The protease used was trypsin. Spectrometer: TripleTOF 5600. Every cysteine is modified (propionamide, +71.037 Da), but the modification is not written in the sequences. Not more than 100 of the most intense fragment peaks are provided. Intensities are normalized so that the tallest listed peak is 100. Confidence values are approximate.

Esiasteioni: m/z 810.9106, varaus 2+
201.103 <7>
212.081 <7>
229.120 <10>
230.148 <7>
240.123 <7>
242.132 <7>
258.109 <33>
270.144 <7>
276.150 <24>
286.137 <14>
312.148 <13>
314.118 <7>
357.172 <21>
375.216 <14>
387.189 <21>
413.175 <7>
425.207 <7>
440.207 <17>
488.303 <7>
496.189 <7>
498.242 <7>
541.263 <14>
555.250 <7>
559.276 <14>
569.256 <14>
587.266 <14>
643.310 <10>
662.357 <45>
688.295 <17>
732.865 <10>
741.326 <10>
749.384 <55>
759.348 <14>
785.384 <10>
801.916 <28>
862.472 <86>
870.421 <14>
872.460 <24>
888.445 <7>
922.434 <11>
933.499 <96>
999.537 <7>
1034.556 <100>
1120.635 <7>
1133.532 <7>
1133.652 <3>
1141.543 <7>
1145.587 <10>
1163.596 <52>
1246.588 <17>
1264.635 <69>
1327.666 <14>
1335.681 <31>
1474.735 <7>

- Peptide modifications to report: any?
  No modifications to list.

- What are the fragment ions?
  276.150: y2; 488.303: y4; 662.357: y5; 749.384: y6; 862.472: y7; 933.499: y8; 1034.556: y9; 1163.596: y10; 1264.635: y11; 1335.681: y12; 732.865: y13(2+); 286.137: b3; 357.172: b4; 587.266: b6; 759.348: b8; 1133.532: b11; 1246.588: b12; 1474.735: b14; 1145.587: y10-H2O; 440.207: b5-H2O; 569.256: b6-H2O; 1327.666: b13-H2O; 801.916: p-H2O(2+); 229.120: internal VE; 258.109: internal GEA

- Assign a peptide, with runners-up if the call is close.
  VGEATETALSCLVEK (confident)

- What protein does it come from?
  Calcium-transporting ATPase (atp2a1l, A0A8C4E6J9), residues 437 to 451; number of other genes with the same peptide: 1.

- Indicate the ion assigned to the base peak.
  Ion y9 is the peak at m/z 1034.556: the last 9 residues (TALSCLVEK), charge 1+.

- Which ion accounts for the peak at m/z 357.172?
  That's b4 at m/z 357.172, in other words the first 4 residues (VGEA), charge 1+.

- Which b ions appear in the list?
  b3, b4, b6, b8, b11, b12 and b14.